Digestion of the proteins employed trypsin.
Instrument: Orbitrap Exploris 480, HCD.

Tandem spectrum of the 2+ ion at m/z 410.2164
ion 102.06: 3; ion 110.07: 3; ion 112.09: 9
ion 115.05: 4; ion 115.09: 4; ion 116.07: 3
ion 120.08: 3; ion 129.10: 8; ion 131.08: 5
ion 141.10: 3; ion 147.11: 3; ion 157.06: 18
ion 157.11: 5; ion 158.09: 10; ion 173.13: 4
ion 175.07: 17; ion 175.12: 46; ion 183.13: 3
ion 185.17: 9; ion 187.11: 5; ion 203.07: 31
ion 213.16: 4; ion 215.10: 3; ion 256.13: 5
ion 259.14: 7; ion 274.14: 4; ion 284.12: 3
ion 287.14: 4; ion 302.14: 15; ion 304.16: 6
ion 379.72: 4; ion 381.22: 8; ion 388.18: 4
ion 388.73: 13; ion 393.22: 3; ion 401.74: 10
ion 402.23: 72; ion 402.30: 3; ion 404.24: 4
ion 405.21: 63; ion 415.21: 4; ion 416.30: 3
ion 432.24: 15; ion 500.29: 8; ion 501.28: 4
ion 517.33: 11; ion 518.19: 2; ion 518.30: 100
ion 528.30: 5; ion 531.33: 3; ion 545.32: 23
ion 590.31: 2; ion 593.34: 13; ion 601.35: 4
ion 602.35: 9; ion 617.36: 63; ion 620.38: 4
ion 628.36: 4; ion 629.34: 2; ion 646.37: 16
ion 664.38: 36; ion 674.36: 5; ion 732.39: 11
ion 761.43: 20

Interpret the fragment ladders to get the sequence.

The precursor at m/z 410.2164 with charge 2+ has a neutral mass of 818.418 Da.

Starting from water plus a proton (19.018), the y series reads from the C-terminus:
y1 175.12: +156.10 = R
y2 304.16: +129.04 = E
y3 405.21: +101.05 = T
y4 518.30: +113.09 = L/I
y5 617.36: +99.06 = V
y6 732.39: +115.03 = D
Between the last y ion and the whole peptide (MH+): 87.04 = S

Series: b; read from: N-terminus; start: a proton (1.007):
b2 203.07: +202.06 = a gap, perhaps A + M, or C + V, or D + S
b3 302.14: +99.07 = V

The sequence assigned to this spectrum is SDVLTER, and its computed mass is 818.413 Da. Telling L from I takes more than these masses.

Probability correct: 99%
Assignments: 102.06: imm(E), 112.09: imm(R-NH3), 157.11: y1-H2O, 158.09: y1-NH3, 175.07: a2, 175.12: y1, 185.17: VL-CO internal, 187.11: DV-CO internal, 203.07: b2, 213.16: VL internal, 215.10: DV internal, 274.14: a3, 284.12: b3-H2O, 287.14: y2-NH3, 302.14: b3, 304.16: y2, 388.18: y3-NH3, 405.21: y3, 500.29: y4-H2O, 518.30: y4, 617.36: y5, 732.39: y6
Probable co-eluting peptide: RAGFLTR [z=2] - 432.24: b4, 545.32: b5, 593.34: y5, 646.37: b6, 664.38: y6